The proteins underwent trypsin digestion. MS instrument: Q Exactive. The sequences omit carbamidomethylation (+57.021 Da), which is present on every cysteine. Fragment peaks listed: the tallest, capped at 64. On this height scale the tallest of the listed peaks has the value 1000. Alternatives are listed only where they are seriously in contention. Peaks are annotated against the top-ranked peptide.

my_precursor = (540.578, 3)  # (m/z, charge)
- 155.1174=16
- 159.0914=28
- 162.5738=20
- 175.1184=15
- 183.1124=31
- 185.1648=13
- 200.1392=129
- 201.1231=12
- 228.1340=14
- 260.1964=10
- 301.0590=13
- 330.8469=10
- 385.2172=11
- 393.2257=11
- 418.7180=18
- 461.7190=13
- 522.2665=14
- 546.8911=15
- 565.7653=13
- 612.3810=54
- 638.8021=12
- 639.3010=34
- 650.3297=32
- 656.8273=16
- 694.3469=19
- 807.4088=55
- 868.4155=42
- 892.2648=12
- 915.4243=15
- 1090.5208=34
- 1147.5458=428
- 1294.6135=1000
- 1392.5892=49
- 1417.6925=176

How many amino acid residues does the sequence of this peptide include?
A total of 13 residues.

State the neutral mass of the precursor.
The neutral mass is 1618.712 Da, from (m/z − 1.00728) × 3.

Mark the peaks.
1294.6135 y11-H3PO4
1147.5458 y10-H3PO4
200.1392 a2
807.4088 y6
1392.5892 y11
1090.5208 y9-H3PO4
175.1184 y1
522.2665 y4
228.1340 b2
461.7190 y7++
638.8021 b11-H3PO4++
393.2257 y3

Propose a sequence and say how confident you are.
NLFGS(+79.97)VDREEFAR
Probability correct: 99%

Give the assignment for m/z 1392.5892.
You are looking at y11 at m/z 1392.5892, which corresponds to the last 11 residues (FGSVDREEFAR), charge 1+.

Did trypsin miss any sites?
The chain stayed uncut after R8, which makes 1.

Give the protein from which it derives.
Cyclin-dependent kinase inhibitor 1B (LOC113063086, A0A6P6LYY7, Carassius auratus), residues 31 to 43.

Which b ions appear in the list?
b2.